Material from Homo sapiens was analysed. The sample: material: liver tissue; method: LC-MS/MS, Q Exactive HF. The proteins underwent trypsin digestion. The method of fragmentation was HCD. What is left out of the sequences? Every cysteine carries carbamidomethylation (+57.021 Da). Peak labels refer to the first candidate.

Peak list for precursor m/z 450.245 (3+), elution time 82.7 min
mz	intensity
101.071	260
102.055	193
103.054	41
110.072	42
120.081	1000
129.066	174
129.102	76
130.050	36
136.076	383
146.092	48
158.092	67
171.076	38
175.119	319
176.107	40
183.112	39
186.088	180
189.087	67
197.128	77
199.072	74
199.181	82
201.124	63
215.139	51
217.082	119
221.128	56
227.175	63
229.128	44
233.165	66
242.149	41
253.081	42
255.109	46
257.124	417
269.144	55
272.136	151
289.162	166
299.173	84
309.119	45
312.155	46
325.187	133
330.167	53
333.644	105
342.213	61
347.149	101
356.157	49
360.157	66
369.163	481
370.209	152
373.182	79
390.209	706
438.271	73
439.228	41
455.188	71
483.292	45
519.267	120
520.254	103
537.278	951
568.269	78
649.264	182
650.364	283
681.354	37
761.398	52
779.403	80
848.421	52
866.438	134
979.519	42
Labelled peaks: a2 = 101.071 | imm. E = 102.055 | imm. F = 120.081 | b2 = 129.066 | y1-NH3 = 158.092 | y1 = 175.119 | int LS-H2O = 183.112 | int GQ = 186.088 | int SE-CO = 189.087 | int SE-H2O = 199.072 | int LL-CO = 199.181 | int LS = 201.124 | int SE = 217.082 | int LL = 227.175 | a3 = 229.128 | int QL = 242.149 | b3 = 257.124 | y4^2 = 269.144 | y2-NH3 = 272.136 | y2 = 289.162 | int GQL = 299.173 | int LSE-H2O = 312.155 | int LSE = 330.167 | a4 = 342.213 | b4 = 370.209 | y3-NH3 = 373.182 | y3 = 390.209 | b5 = 483.292 | y4-H2O = 519.267 | y4-NH3 = 520.254 | y4 = 537.278 | y5 = 650.364 | b7-H2O = 681.354 | y6-H2O = 761.398 | y6 = 779.403 | y7-H2O = 848.421 | y7 = 866.438 | y8 = 979.519
First choice: AGQLLSELFTNR
P(correct): 70%
Alternative assignments: AGQLISELFTNR - 25%
The I/L forms fit the peaks equally well.
Neutral mass: 1347.713 Da